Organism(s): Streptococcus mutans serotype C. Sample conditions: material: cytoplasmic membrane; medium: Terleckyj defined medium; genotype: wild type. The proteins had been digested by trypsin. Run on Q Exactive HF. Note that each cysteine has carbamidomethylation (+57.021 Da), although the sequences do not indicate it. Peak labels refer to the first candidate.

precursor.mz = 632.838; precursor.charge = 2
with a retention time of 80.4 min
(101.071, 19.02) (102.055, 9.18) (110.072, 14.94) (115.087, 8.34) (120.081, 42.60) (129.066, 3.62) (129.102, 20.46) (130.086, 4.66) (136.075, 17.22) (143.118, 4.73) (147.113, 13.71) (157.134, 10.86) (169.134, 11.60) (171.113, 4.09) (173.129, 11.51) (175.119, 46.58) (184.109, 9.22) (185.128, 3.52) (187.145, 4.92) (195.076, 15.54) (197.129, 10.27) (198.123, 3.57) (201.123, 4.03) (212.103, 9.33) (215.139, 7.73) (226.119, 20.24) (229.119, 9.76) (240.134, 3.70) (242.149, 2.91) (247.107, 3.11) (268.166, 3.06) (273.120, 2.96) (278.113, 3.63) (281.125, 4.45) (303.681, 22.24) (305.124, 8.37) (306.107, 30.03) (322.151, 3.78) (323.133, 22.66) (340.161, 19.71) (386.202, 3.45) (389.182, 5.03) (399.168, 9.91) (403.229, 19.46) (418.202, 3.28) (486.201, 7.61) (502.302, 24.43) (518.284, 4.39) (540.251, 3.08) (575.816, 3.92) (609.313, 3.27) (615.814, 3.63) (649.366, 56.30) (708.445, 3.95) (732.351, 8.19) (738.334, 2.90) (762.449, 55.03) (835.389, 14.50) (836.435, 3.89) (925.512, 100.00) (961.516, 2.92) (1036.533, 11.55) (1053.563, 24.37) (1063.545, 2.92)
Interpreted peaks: immonium Q (101.071); immonium F (120.081); immonium Y (136.075); y(1) (175.119); a(2) (184.109); b(2)-NH3 (195.076); int PQ-CO (198.123); int LD-CO (201.123); b(2) (212.103); int PQ (226.119); int LD (229.119); y(2)-NH3 (273.120); b(3)-H2O (322.151); b(3)-NH3 (323.133); b(3) (340.161); y(3)-NH3 (386.202); int PQY (389.182); y(3) (403.229); b(4)-NH3 (486.201); y(4) (502.302); y(8)-H2O²⁺ (518.284); y(9)²⁺ (575.816); y(5) (649.366); y(6) (762.449); y(7) (925.512); y(8) (1053.563)
First choice: NPQYLFVLDR (0.99)
Modified residues: none; Elemental formula: C59H89N15O16; Share of listed intensity explained: 65%; Protein's organism: Streptococcus mutans; Neutral mass: 1263.661 Da; Residues whose order the peaks leave open: L8-D9